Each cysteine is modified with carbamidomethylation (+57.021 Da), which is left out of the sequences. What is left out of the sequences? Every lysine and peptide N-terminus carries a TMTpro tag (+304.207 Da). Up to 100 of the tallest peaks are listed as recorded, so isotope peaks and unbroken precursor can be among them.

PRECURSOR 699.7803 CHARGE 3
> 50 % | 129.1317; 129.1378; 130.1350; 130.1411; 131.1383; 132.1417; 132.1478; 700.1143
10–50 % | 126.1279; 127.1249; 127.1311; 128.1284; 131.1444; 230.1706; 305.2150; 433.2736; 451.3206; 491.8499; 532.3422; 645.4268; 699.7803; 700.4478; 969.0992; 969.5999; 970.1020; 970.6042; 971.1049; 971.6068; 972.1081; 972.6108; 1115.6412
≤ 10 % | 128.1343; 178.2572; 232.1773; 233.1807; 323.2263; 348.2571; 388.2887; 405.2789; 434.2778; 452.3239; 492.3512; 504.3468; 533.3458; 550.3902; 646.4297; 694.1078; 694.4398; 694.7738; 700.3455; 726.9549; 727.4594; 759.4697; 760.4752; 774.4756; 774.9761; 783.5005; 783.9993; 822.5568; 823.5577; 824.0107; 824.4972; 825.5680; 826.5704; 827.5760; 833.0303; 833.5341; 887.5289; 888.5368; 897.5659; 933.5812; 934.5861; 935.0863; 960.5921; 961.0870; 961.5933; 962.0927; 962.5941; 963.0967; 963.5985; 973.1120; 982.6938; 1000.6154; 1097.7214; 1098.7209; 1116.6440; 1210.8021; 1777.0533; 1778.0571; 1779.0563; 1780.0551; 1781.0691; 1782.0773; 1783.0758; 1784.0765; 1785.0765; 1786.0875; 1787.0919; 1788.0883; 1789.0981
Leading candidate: QVLNQIDKVK
Match confidence: firm
Molecular formula: C76[13C]21H168N18[15N]6O25
Bond coverage: 9 of 9
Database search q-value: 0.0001
Peaks accounted for:
126.1279 tag reporter
127.1249 tag reporter
127.1311 tag reporter
128.1284 tag reporter
128.1343 tag reporter
129.1317 tag reporter
129.1378 tag reporter
130.1350 tag reporter
130.1411 tag reporter
131.1383 tag reporter
131.1444 tag reporter
132.1417 tag reporter
132.1478 tag reporter
305.2150 whole tag
405.2789 a1
433.2736 b1
434.2778 b1 13C
451.3206 y1
452.3239 y1 13C
491.8499 y3^2+
492.3512 y3^2+ 13C
504.3468 a2
532.3422 b2
533.3458 b2 13C
550.3902 y2
645.4268 b3
646.4297 b3 13C
694.1078 precursor-NH3^3+
694.4398 precursor-NH3^3+ 13C
694.7738 precursor-NH3^3+ 13C2
699.7803 precursor^3+
700.1143 precursor^3+ 13C
700.4478 precursor^3+ 13C2
726.9549 y7^2+
727.4594 y7^2+ 13C
759.4697 b4
760.4752 b4 13C
774.4756 b8^2+
774.9761 b8^2+ 13C
783.5005 y8^2+
783.9993 y8^2+ 13C
824.0107 b9^2+
833.0303 y9^2+
833.5341 y9^2+ 13C
887.5289 b5
888.5368 b5 13C
982.6938 y3
1000.6154 b6
1097.7214 y4
1098.7209 y4 13C
1115.6412 b7
1116.6440 b7 13C
1210.8021 y5

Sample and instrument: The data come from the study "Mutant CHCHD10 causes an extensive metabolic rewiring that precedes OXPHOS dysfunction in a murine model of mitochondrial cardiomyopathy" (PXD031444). The sample analysed here came from Mus musculus. The sample: material: heart. Digestion: trypsin. Acquired on Orbitrap Fusion Lumos with HCD.